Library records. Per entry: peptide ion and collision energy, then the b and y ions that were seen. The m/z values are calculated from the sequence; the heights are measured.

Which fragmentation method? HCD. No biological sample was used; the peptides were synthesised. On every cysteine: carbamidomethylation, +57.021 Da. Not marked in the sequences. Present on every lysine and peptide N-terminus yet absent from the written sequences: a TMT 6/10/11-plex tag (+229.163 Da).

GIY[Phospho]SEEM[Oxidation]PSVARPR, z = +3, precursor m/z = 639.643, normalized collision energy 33
175.1190 [190] y1;
214.6400 [70] y3++;
250.1586 [170] y4++;
272.1717 [320] y2;
287.1917 [70] b1;
299.6928 [110] y5++;
343.2088 [50] y6++;
391.7352 [999] y7++;
400.2757 [60] b2;
428.2728 [50] y3;
465.2529 [559] y8++;
499.3099 [160] y4;
529.7742 [300] y9++;
598.3784 [80] y5;
643.3054 [180] b3;
685.4104 [70] y6;
730.3374 [140] b4;
782.4631 [370] y7;
823.3784 [160] b12++;
859.3800 [440] b5;
871.9047 [50] b13++;
988.4226 [649] b6;
1135.4580 [190] b7

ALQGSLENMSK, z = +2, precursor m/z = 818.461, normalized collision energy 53
301.2073 [999] b1;
376.2757 [90] y1;
414.2914 [270] b2;
463.3078 [60] y2;
542.3500 [120] b3;
594.3483 [20] y3;
599.3714 [90] b4;
686.4034 [60] b5;
799.4875 [10] b6;
928.5301 [10] b7

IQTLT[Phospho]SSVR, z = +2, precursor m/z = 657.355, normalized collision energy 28
175.1190 [599] y1;
274.1874 [170] y2;
343.2543 [549] b1;
361.2194 [170] y3;
448.2514 [999] y4;
471.3128 [220] b2;
572.3605 [140] b3;
685.4446 [170] b4

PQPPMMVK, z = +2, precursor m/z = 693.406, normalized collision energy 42
327.2230 [80] b1;
376.2757 [789] y1;
417.7426 [30] y5++;
455.2816 [999] b2;
466.2690 [70] y6++;
475.3441 [330] y2;
552.3343 [60] b3;
606.3846 [290] y3;
737.4251 [120] y4;
780.4276 [80] b5;
834.4779 [350] y5;
911.4680 [70] b6;
931.5306 [629] y6